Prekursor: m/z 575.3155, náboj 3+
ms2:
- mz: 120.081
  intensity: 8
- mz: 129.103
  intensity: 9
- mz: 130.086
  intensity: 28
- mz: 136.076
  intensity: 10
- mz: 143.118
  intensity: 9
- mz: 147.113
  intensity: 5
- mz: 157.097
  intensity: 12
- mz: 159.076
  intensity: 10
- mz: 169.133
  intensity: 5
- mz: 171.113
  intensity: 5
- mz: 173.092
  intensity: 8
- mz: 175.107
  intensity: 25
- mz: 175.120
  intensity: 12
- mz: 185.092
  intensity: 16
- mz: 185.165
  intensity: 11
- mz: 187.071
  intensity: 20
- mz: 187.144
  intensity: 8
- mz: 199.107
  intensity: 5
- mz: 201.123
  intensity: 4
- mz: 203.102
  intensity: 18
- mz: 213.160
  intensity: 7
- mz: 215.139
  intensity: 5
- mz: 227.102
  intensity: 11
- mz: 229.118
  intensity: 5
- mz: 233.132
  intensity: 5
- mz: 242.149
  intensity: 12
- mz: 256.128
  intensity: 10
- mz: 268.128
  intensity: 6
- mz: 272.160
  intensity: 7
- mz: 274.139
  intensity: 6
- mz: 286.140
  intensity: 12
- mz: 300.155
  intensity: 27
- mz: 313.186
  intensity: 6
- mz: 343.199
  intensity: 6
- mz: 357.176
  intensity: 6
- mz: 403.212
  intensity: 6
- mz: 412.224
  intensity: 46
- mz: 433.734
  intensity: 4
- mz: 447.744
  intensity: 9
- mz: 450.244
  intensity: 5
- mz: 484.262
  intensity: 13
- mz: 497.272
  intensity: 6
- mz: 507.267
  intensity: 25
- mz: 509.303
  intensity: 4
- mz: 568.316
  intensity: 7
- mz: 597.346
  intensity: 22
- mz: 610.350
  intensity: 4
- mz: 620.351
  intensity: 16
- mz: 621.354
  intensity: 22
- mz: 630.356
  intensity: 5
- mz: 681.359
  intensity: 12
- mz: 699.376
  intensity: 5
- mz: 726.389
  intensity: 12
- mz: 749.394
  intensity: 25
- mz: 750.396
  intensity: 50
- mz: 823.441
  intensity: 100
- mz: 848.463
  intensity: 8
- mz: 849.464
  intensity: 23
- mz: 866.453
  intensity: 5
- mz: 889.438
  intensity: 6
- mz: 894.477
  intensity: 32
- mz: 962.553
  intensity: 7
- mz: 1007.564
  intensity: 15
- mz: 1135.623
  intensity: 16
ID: TTTATLGALAPELATHR
Match confidence: 99%
Other candidates: none close
Formula: C74H126N22O25
Theoretical neutral mass: 1722.9264 Da
Error: -1.0 ppm
Explained intensity: 52%
Cleavages seen: 9 of 16
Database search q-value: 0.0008
Neutral mass: 1722.925 Da
Specificity: one end was not made by the enzyme
Residues whose order the peaks leave open: T3-L6, G7-A8, A14-H16
Fragment matches: [(143.118, "internal LG-28"), (171.113, "internal LG"), (173.092, "internal TA"), (175.107, "a2"), (175.120, "y1"), (185.092, "b2-18"), (187.144, "internal TL-28"), (199.107, "internal PE-28"), (203.102, "b2"), (215.139, "internal TL"), (227.102, "internal PE"), (242.149, "internal LGA"), (256.128, "internal TTA-18"), (272.160, "internal TLG"), (274.139, "internal TTA"), (286.140, "b3-18"), (313.186, "internal GALA"), (343.199, "internal ATLG"), (357.176, "b4-18"), (412.224, "y7(2+)"), (447.744, "y8(2+)"), (484.262, "y4"), (568.316, "y11(2+)"), (597.346, "y5"), (726.389, "y6"), (823.441, "y7"), (894.477, "y8"), (1007.564, "y9"), (1135.623, "y11")]

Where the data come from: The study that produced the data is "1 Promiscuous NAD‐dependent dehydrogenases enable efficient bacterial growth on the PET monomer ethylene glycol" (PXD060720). The sample was taken from Paracoccus denitrificans SD1. Peptides were produced with trypsin as the protease. The instrument was Orbitrap Exploris 480, and the fragmentation method was HCD.